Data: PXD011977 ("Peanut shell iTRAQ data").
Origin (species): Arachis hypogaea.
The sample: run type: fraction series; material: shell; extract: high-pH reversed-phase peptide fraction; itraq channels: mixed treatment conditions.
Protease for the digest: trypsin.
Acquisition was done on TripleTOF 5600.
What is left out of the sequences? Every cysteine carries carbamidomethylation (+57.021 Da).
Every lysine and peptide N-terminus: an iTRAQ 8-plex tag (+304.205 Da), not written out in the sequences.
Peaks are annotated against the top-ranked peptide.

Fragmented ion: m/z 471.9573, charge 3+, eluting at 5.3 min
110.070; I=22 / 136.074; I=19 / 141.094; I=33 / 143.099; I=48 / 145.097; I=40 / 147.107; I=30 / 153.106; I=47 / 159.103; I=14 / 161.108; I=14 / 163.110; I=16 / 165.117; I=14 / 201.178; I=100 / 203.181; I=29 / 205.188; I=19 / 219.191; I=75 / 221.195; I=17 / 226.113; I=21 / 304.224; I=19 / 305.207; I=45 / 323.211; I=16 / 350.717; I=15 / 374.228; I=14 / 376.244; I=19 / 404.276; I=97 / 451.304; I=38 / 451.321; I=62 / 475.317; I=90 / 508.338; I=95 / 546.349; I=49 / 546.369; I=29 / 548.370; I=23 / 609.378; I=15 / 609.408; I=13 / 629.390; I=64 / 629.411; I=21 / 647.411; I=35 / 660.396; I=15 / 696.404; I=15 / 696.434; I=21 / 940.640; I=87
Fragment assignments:
  451.32 y1
  508.34 y2
  609.38 y3
  404.28 b1
  475.32 b2
  546.35 b3
  647.41 b4
  629.39 b4-H2O
Top candidate: VAATASTGK
Reliability: 99%
Modifications: only the fixed ones
Elemental formula: C47[13C]14H108N16[15N]2O19
Error: +3.7 ppm
Intensity explained: 35%
Bonds covered: 7 of 8
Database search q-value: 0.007
Observed mass: 1412.850 Da
Residues the ladder does not order: A5-S6